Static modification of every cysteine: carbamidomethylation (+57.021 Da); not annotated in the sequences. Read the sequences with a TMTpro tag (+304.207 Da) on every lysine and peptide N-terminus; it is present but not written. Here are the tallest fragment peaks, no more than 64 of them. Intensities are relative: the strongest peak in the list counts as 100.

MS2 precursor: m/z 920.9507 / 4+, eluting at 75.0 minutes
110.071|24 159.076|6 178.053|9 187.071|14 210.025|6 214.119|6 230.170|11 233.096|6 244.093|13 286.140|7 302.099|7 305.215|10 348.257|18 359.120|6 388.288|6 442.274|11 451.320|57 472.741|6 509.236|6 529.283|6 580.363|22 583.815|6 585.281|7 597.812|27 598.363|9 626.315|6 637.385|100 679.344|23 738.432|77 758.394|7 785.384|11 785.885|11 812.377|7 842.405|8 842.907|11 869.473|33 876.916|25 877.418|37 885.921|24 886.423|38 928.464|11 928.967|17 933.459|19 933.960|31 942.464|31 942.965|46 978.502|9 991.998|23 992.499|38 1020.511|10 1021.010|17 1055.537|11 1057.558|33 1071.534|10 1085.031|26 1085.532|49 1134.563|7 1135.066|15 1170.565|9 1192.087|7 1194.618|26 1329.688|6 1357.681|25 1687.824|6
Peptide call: HGVCWIHYPDGGSLVGEVNEDGEMTGEK, confident, 99%
Mods: only the fixed ones; Monoisotopic mass: 3679.7532 Da; Precursor error: +5.6 ppm; Explained intensity: 89%; Backbone bonds with an ion: 22 of 27; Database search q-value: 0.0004; Protein match: Histone-lysine N-methyltransferase SETD7 (Setd7, Q8VHL1); Location: 116-143; Neutral mass: 3679.774 Da; Residues the ladder does not order: G2-V3, P9-D10, N19-E20, G22-E23
Fragment assignments:
110.071|24(H immonium) 159.076|6(TG internal) 178.053|9(unknown) 187.071|14(GE internal) 210.025|6(unknown) 214.119|6(VN internal) 230.170|11(unknown) 233.096|6(MT internal) 244.093|13(NE internal) 286.140|7(VGE internal) 302.099|7(EDG internal) 305.215|10(tag ion) 348.257|18(unknown) 359.120|6(NED internal) 388.288|6(unknown) 442.274|11(b1) 451.320|57(y1) 472.741|6(b5 2+) 509.236|6(unknown) 529.283|6(b6 2+) 580.363|22(y2) 583.815|6(unknown) 585.281|7(unknown) 597.812|27(b7 2+) 598.363|9(b3) 626.315|6(unknown) 637.385|100(y3) 679.344|23(b8 2+) 738.432|77(y4) 758.394|7(b4) 785.384|11(b10 2+) 785.885|11(b10 2+ isotope) 812.377|7(y12-H2O 2+) 842.405|8(b12 2+) 842.907|11(b12 2+ isotope) 869.473|33(y5) 876.916|25(b13-H2O 2+) 877.418|37(b13-H2O 2+ isotope) 885.921|24(b13 2+) 886.423|38(b13 2+ isotope) 928.464|11(unknown) 928.967|17(unknown) 933.459|19(b14-H2O 2+) 933.960|31(b14-H2O 2+ isotope) 942.464|31(b14 2+) 942.965|46(b14 2+ isotope) 978.502|9(unknown) 991.998|23(b15 2+) 992.499|38(b15 2+ isotope) 1020.511|10(b16 2+) 1021.010|17(b16 2+ isotope) 1055.537|11(y7) 1057.558|33(b6) 1071.534|10(unknown) 1085.031|26(b17 2+) 1085.532|49(b17 2+ isotope) 1134.563|7(b18 2+) 1135.066|15(b18 2+ isotope) 1170.565|9(y8) 1192.087|7(unknown) 1194.618|26(b7) 1329.688|6(a8) 1357.681|25(b8) 1687.824|6(unknown)

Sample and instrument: Organisms in this study: Acyrthosiphon pisum and Mus musculus. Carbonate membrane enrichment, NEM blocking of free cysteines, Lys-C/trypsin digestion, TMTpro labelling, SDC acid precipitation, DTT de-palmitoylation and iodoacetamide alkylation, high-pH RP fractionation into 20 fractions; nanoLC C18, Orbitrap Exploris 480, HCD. Enzyme: trypsin. The technique used to fragment the peptides was HCD.